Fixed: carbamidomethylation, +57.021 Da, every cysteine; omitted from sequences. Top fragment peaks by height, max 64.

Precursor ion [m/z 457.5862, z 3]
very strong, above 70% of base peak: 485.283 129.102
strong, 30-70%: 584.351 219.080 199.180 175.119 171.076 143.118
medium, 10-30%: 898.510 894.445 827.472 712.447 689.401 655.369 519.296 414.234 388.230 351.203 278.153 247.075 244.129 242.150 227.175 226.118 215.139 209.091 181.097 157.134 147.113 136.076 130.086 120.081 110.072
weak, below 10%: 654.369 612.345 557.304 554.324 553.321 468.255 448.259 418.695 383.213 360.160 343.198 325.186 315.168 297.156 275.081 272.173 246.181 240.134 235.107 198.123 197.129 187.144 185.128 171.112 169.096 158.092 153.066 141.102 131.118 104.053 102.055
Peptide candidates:
  DMLLAN[Deamidated]KVPAAAR (99%)
Mods: deamidation on N6 | Monoisotopic mass: 1369.7388 Da | Intensity explained: 37% | Bonds covered: 9 of 12
Fragment annotation: imm. M 104.053; y1-17 158.092; y1 175.119; a2 219.080; internal PAA 240.134; b2 247.075; internal AN[Deamidated]K 315.168; internal N[Deamidated]KV 343.198; b3 360.160; y4 388.230; internal AN[Deamidated]KV 414.234; y5-17 468.255; y5 485.283; y11-17(2+) 554.324; y6 584.351; y7 712.447; y8 827.472; y9 898.510

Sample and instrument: Origin (species): Homo sapiens. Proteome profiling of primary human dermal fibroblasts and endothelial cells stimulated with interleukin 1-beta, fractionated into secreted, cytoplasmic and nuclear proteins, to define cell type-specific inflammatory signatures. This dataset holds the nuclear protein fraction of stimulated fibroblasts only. Sample details: material: fibroblast cells; treatment: interleukin 1-beta; extract: nuclear protein fraction; method: data-dependent LC-MS/MS, Q Exactive, label-free. The sample was digested using trypsin. The fragments were produced by HCD.